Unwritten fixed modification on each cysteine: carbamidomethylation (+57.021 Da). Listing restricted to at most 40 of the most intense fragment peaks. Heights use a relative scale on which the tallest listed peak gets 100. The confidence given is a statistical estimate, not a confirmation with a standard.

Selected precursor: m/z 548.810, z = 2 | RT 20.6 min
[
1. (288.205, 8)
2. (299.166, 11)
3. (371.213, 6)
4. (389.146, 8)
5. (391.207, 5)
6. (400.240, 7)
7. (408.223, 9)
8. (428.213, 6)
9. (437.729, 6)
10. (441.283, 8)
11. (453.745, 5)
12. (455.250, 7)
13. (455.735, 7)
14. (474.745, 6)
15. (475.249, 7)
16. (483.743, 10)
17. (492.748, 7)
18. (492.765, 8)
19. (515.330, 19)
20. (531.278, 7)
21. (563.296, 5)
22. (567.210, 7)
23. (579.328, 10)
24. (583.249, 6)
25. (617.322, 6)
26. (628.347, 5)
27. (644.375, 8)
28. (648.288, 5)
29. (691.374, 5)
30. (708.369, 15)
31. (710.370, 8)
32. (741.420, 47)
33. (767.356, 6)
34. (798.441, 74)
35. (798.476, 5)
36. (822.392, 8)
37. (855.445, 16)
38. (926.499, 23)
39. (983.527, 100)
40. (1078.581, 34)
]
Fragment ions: 288.205 = y2; 515.330 = y4; 644.375 = y5; 741.420 = y6; 371.213 = y6²⁺; 798.441 = y7; 926.499 = y8; 983.527 = y9; 299.166 = b3; 391.207 = y7-NH3²⁺; 455.250 = y8-NH3²⁺; 483.743 = y9-NH3²⁺
Proposed peptide: IGQGPENLLR [very high]
PTMs: none
Elemental formula: C47H81N15O15
Monoisotopic mass: 1095.6037 Da
Cleavages seen: 7 of 9
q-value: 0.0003
Precursor neutral mass: 1095.605 Da
Residues the ladder does not order: N7-L8, L9-R10

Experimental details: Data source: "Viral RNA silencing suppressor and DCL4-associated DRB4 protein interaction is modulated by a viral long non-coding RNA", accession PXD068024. Sample source (organism): Nicotiana benthamiana. Agroinfiltrated leaves; biotin 200 µM for 6 h; RIPA lysis, desalting, streptavidin bead enrichment, on-bead trypsin digestion; nanoElute 2 with timsTOF Pro 2, DDA. Anti-Flag immunoprecipitation runs on Q Exactive Plus. For digestion, trypsin was used.